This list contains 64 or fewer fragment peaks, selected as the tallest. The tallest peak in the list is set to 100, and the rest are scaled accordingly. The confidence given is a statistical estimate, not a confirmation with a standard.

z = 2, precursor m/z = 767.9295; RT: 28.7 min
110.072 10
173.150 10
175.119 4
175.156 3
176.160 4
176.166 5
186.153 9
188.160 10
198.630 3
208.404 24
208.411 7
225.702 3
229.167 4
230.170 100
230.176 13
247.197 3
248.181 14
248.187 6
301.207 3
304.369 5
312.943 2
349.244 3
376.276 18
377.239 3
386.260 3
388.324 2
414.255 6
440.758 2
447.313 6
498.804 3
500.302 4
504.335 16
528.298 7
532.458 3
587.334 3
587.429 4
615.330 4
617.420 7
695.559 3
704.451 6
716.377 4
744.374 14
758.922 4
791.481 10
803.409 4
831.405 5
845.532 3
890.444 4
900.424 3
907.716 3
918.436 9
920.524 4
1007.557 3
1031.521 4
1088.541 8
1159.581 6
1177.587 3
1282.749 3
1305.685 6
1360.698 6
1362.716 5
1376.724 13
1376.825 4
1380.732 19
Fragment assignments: y1 (376.276), y2 (447.313), y3 (504.335), y4 (617.420), y5 (704.451), y6 (791.481), y7 (920.524), y8 (1007.557), b2 (414.255), b3 (528.298), b4 (615.330), b5 (744.374), b6 (831.405), b7 (918.436), b8 (1031.521), b9 (1088.541), b10 (1159.581), b7-H2O (900.424), a2 (386.260), a3 (500.302), a4 (587.334), a5 (716.377), a6 (803.409), a7 (890.444), parent-H2O 2+ (758.922), cleaved tag (230.170)
Assignment: (+229.16)-PSNSESSLGAK(+229.16) (prob. 99%)
Molecular formula: C59[13C]8H113N15[15N]2O23
Error: +2.6 ppm
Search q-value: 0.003
Order not fixed by the main ion series: P1-S2

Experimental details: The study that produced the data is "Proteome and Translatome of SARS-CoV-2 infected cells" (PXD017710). Species: Homo sapiens. Peptides were produced with trypsin as the protease. Fragment spectra were generated by HCD and measured on Q Exactive HF.